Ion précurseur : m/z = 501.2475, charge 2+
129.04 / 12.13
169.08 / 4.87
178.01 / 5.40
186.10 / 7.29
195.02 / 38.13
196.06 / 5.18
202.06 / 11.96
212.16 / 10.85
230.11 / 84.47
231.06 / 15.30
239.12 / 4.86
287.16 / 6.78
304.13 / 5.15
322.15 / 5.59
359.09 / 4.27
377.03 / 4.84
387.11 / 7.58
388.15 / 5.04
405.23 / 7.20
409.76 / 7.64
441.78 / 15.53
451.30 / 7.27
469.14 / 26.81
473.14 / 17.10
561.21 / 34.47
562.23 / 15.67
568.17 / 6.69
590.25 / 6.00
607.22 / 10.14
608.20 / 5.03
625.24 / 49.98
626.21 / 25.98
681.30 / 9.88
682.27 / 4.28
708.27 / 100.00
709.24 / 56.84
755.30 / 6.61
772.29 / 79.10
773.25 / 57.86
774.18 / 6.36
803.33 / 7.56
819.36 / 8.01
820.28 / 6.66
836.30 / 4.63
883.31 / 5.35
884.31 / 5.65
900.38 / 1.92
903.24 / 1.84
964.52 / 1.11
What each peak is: 322.15 y2+ | 469.14 y3+ | 568.17 y4+ | 625.24 y5+ | 772.29 y6+ | 900.38 y7+ | 230.11 b2+ | 377.03 b3+ | 836.30 b7+ | 304.13 y2-H2O+ | 607.22 y5-H2O+ | 755.30 y6-NH3+ | 883.31 y7-NH3+ | 212.16 b2-H2O+ | 359.09 b3-H2O+ | 819.36 b7-NH3+ | 202.06 a2+ | 626.21 y5+ iso1
Best candidate: TQFGVFRM[Oxidation] (99%)
PTMs: oxidation on M8 | Molecular formula: C45H68N12O12S | Bonds covered: 7 of 7 | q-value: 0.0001 | Order not shown by the fragments: none

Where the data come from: Organism: Xenopus laevis. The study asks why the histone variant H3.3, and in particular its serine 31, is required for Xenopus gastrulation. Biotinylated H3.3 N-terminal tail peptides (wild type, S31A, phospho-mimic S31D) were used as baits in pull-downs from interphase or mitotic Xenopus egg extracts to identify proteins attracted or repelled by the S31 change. Sample conditions: material: egg extract; extract: biotinylated H3.3 N-terminal tail peptide pull-down, streptavidin beads. Proteolytic enzyme: trypsin. Fragmentation by HCD; spectra measured on Orbitrap Fusion. The fragment scans are low resolution (about ±0.5 m/z).